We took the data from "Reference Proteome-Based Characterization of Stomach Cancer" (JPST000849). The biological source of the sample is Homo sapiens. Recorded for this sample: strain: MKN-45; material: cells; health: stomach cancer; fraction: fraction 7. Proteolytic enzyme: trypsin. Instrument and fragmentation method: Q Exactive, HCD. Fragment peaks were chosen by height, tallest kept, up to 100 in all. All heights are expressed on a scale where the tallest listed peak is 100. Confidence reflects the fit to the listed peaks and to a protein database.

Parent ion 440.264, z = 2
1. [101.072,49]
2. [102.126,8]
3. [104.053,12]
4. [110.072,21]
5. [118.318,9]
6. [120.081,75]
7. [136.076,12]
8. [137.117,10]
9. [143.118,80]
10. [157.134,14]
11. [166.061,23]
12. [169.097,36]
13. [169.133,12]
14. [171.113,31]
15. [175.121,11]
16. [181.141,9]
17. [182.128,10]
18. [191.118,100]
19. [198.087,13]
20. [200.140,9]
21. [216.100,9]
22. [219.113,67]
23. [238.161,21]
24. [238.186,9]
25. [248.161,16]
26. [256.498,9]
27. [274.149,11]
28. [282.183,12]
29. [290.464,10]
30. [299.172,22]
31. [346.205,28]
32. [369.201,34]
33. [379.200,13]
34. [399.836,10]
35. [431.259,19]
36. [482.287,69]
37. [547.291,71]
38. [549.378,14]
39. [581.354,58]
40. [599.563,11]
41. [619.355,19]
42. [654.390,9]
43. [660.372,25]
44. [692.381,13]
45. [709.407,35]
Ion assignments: y1 +R(+6.02) = 181.141, y2 +G = 238.161, y3 +M = 369.201, y4 +L = 482.287, y5 +V = 581.354, y6 +Q = 709.407, b2 +GL = 171.113, b3 +Q = 299.172, y6-NH3 = 692.381, a2 = 143.118, precursor-H2O++ = 431.259, imm. Q = 101.072, imm. M = 104.053
Proposed sequence: GLQVLMGR(+6.02)
Confidence in the match: 99%
Share of listed intensity explained: 39%
Bonds covered: 6 of 7
Observed mass: 878.513 Da